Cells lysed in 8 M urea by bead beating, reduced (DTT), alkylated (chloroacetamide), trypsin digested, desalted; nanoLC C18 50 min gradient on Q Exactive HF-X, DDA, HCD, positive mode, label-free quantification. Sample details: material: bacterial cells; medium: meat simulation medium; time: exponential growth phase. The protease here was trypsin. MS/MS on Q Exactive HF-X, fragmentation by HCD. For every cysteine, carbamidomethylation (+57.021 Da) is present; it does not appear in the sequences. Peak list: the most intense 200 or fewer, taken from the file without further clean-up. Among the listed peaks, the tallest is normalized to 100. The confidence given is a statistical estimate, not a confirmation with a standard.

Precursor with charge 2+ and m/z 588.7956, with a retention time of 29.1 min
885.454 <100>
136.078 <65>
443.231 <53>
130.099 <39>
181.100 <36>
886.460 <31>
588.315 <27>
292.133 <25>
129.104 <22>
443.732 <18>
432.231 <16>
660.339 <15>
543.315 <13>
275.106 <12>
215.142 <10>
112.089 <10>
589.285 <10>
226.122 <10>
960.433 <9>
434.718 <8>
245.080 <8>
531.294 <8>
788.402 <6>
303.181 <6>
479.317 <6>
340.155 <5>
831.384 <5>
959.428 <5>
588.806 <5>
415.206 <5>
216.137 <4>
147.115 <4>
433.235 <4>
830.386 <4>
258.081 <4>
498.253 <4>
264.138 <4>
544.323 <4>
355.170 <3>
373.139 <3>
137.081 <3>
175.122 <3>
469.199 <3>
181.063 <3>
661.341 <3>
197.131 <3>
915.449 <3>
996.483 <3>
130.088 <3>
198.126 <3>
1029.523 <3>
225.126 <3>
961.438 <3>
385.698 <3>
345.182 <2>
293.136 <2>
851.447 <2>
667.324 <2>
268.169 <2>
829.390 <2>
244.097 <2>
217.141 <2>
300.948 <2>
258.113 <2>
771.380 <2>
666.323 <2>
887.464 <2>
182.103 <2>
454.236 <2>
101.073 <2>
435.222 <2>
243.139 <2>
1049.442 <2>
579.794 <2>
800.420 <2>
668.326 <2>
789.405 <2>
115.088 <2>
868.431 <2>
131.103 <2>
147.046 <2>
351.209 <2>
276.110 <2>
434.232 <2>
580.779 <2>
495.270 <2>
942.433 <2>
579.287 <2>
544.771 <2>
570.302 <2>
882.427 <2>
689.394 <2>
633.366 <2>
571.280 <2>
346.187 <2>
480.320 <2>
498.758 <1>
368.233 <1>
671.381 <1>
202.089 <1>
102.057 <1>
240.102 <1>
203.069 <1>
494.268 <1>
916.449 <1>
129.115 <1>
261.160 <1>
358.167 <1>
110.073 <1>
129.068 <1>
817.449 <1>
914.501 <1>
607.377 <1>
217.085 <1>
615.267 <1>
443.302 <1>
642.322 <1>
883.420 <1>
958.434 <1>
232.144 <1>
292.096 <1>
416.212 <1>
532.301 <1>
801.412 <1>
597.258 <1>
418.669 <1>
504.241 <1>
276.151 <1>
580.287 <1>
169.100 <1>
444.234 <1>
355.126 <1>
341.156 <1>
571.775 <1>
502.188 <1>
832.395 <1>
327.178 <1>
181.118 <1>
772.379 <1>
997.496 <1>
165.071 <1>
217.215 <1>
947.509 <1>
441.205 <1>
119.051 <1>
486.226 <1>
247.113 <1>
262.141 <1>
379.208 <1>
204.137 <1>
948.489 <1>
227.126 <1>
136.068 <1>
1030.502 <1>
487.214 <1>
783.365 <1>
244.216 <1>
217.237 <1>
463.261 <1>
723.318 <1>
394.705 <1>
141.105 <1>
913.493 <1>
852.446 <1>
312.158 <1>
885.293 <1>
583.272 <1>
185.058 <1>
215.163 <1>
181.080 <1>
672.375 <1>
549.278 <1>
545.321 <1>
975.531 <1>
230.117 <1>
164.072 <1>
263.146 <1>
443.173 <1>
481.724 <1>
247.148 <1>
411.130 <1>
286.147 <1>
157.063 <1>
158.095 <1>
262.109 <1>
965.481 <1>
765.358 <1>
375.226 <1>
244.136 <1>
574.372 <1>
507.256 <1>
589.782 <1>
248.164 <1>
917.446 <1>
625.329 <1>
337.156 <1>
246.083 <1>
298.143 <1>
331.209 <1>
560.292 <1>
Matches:
  YQPQEVEAGR - high, 99%
PTMs: none
Molecular formula: C50H77N15O18
Monoisotopic mass: 1175.5571 Da
Mass error: +16.6 ppm
Matched intensity: 52%
Bond coverage: 8 of 9
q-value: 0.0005
Protein match: Valine--tRNA ligase (valS, A0AAW9KDL0)
Order not shown by the fragments: V6-E7
Assignments: 101.07 -> imm Q, 102.06 -> imm E, 112.09 -> imm R-NH3, 129.07 -> int(AG), 129.12 -> imm R, 136.08 -> imm Y, 137.08 -> imm Y M+1, 158.10 -> y1-NH3+, 175.12 -> y1+, 198.13 -> int(QP-CO), 226.12 -> int(QP), 227.13 -> int(QP) M+1, 230.12 -> int(QE-CO), 232.14 -> y2+, 240.10 -> int(QE-H2O), 258.11 -> int(QE), 264.14 -> a2+, 275.11 -> b2-NH3+, 276.11 -> b2-NH3+ M+1, 292.13 -> b2+, 293.14 -> b2+ M+1, 303.18 -> y3+, 340.16 -> int(EVE-H2O), 341.16 -> int(EVE-H2O) M+1, 358.17 -> int(EVE), 385.70 -> y7-H2O++, 394.71 -> y7++, 434.72 -> y8-NH3++, 435.22 -> y8-NH3++ M+1, 443.23 -> y8++, 443.73 -> y8++ M+1, 444.23 -> y8++ M+2, 454.24 -> int(PQEV), 486.23 -> int(QEVE), 498.25 -> y9-H2O++, 498.76 -> y9-H2O++ M+1, 507.26 -> y9++, 531.29 -> y5+, 532.30 -> y5+ M+1, 579.79 -> parent-H2O++, 660.34 -> y6+, 661.34 -> y6+ M+1, 771.38 -> y7-NH3+, 772.38 -> y7-NH3+ M+1, 788.40 -> y7+, 789.41 -> y7+ M+1, 868.43 -> y8-NH3+, 885.45 -> y8+, 886.46 -> y8+ M+1, 887.46 -> y8+ M+2, 996.48 -> y9-NH3+